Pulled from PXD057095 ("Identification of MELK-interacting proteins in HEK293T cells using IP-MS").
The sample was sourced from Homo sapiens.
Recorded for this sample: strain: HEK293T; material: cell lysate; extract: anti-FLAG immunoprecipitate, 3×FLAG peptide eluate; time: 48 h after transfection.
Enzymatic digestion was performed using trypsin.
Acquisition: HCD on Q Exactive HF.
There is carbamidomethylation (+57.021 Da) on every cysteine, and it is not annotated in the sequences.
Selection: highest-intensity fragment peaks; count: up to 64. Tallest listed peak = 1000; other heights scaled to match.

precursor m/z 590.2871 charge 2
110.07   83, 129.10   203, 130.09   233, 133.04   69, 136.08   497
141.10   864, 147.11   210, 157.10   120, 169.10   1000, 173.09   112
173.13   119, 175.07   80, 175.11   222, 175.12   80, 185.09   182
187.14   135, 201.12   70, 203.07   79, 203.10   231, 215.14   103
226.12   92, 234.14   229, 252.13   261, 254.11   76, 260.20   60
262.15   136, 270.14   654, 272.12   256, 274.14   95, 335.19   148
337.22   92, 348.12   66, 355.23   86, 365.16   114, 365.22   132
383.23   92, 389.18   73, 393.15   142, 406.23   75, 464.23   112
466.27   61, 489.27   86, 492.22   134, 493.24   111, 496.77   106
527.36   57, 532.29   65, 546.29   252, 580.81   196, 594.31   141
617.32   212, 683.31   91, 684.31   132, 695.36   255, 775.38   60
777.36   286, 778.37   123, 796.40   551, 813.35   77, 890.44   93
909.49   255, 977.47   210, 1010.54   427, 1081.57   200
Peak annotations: 147.11: y_1 +K; 234.14: y_2 +S; 489.27: y_5 +PSA; 546.29: y_6 +G; 617.32: y_7 +A; 777.36: y_8 +C; 389.18: y_8++; 890.44: y_9 +L; 977.47: y_10 +S; 203.10: b_2 +TT; 129.10: y_1-H2O; 130.09: y_1-NH3; 185.09: b_2-H2O; 272.12: b_3-H2O; 175.11: a_2; 226.12: int(AGP); 133.04: Imm-C(cam)
Sequence: TTSLCAGPSASK
Est. probability: 0.99
Chemical formula: C47H82N14O19S | Theoretical neutral mass: 1178.5601 Da | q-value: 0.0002 | Protein: Kanadaptin (SLC4A1AP, Q9BWU0) | Position in protein: 672-683 | Taxon: Homo sapiens | Order not shown by the fragments: P8-A10